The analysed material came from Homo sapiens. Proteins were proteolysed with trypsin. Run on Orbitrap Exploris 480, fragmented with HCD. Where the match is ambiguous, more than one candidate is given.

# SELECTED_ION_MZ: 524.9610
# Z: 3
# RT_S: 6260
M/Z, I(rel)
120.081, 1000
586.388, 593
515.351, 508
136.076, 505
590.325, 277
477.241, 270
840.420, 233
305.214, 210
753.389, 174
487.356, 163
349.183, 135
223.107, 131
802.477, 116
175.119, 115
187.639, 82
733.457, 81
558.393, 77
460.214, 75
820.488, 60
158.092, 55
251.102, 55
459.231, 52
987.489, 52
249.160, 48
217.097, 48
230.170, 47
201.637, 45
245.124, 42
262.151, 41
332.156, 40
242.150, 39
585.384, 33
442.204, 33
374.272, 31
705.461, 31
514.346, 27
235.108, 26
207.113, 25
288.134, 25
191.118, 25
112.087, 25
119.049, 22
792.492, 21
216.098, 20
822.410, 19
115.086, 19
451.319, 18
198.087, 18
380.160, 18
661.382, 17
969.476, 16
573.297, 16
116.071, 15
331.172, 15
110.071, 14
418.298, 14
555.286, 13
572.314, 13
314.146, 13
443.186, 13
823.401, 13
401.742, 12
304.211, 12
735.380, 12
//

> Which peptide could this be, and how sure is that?
1) (+304.21)-PLAFSYLQSSR (confidence 0.99)

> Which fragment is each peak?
{"120.081": "imm. F", "586.388": "b3", "515.351": "b2", "136.076": "imm. Y", "590.325": "y5", "477.241": "y4", "840.420": "y7", "305.214": "cleaved tag", "753.389": "y6", "487.356": "a2", "349.183": "y3", "223.107": "internal SY-CO", "802.477": "b5-H2O", "175.119": "y1", "733.457": "b4", "558.393": "a3", "460.214": "y4-NH3", "820.488": "b5", "158.092": "y1-NH3", "251.102": "internal SY", "459.231": "y4-H2O", "987.489": "y8", "217.097": "internal FS-H2O", "245.124": "y2-NH3", "262.151": "y2", "332.156": "y3-NH3", "242.150": "internal LQ", "374.272": "a1", "705.461": "a4", "235.108": "internal FS", "207.113": "internal FS-CO", "112.087": "imm. R-NH3", "792.492": "a5", "216.098": "internal QS", "822.410": "y7-H2O", "198.087": "internal QS-H2O", "969.476": "y8-H2O", "573.297": "y5-NH3", "331.172": "y3-H2O", "572.314": "y5-H2O", "823.401": "y7-NH3", "735.380": "y6-H2O"}

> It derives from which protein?
Isoform 6 of PDZ and LIM domain protein 5 (PDLIM5, Q96HC4-6), residues 314 to 324.

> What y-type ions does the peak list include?
y1, y2, y3, y4, y5, y6, y7 and y8.